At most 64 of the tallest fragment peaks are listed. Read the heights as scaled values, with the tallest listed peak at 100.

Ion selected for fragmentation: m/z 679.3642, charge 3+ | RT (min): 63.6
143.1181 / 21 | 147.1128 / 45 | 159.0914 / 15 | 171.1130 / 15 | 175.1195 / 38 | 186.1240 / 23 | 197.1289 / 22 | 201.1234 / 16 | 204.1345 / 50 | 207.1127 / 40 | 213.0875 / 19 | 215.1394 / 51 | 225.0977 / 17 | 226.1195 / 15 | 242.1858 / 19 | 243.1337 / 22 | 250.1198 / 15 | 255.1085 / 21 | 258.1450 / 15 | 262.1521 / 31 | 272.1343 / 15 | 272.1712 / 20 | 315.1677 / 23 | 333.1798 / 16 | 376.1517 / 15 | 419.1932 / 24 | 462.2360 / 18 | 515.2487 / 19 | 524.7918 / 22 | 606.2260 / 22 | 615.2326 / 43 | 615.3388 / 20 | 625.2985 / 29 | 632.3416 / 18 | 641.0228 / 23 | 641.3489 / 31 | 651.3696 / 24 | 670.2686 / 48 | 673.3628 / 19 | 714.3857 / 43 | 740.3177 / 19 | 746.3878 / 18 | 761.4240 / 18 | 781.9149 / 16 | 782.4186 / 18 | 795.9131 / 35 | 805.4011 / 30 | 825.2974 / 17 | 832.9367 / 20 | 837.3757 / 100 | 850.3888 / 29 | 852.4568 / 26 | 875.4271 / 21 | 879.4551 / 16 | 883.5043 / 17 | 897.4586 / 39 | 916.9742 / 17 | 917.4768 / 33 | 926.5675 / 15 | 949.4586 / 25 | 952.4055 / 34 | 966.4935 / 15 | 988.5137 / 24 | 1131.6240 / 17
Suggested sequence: DRPGKPLFHLEHYIEGK (prob. 99%)
Modified residues: none
Theoretical neutral mass: 2035.0639 Da
Precursor mass error: +3.3 ppm
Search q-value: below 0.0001
Neutral mass: 2035.071 Da
Residues whose order the peaks leave open: P3-P6, L7-H9
Peak labels:
143.1181 / 21 [?] | 147.1128 / 45 [y1] | 159.0914 / 15 [?] | 171.1130 / 15 [?] | 175.1195 / 38 [?] | 186.1240 / 23 [y2-H2O] | 197.1289 / 22 [?] | 201.1234 / 16 [?] | 204.1345 / 50 [y2] | 207.1127 / 40 [?] | 213.0875 / 19 [?] | 215.1394 / 51 [?] | 225.0977 / 17 [?] | 226.1195 / 15 [?] | 242.1858 / 19 [?] | 243.1337 / 22 [?] | 250.1198 / 15 [?] | 255.1085 / 21 [b2-NH3] | 258.1450 / 15 [?] | 262.1521 / 31 [?] | 272.1343 / 15 [b2] | 272.1712 / 20 [?] | 315.1677 / 23 [y3-H2O] | 333.1798 / 16 [y3] | 376.1517 / 15 [?] | 419.1932 / 24 [?] | 462.2360 / 18 [?] | 515.2487 / 19 [?] | 524.7918 / 22 [b9 2+] | 606.2260 / 22 [?] | 615.2326 / 43 [?] | 615.3388 / 20 [?] | 625.2985 / 29 [?] | 632.3416 / 18 [?] | 641.0228 / 23 [y16 3+] | 641.3489 / 31 [?] | 651.3696 / 24 [b6] | 670.2686 / 48 [?] | 673.3628 / 19 [prec-H2O 3+] | 714.3857 / 43 [b12 2+] | 740.3177 / 19 [?] | 746.3878 / 18 [y6] | 761.4240 / 18 [?] | 781.9149 / 16 [?] | 782.4186 / 18 [?] | 795.9131 / 35 [b13 2+] | 805.4011 / 30 [?] | 825.2974 / 17 [?] | 832.9367 / 20 [?] | 837.3757 / 100 [?] | 850.3888 / 29 [?] | 852.4568 / 26 [b14 2+] | 875.4271 / 21 [y7] | 879.4551 / 16 [?] | 883.5043 / 17 [?] | 897.4586 / 39 [?] | 916.9742 / 17 [b15 2+] | 917.4768 / 33 [b15 2+ isotope] | 926.5675 / 15 [?] | 949.4586 / 25 [?] | 952.4055 / 34 [?] | 966.4935 / 15 [?] | 988.5137 / 24 [y8] | 1131.6240 / 17 [?]

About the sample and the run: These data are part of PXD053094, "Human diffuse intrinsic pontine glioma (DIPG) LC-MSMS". Organism of origin: Homo sapiens. Sample conditions: material: anti-Flag immunoprecipitate from whole-cell lysate; extract: Flag affinity pull-down, SDS-PAGE gel bands. Proteins were subjected to digestion with trypsin. The peptide ions were fragmented by HCD; the mass spectrometer was Q Exactive HF.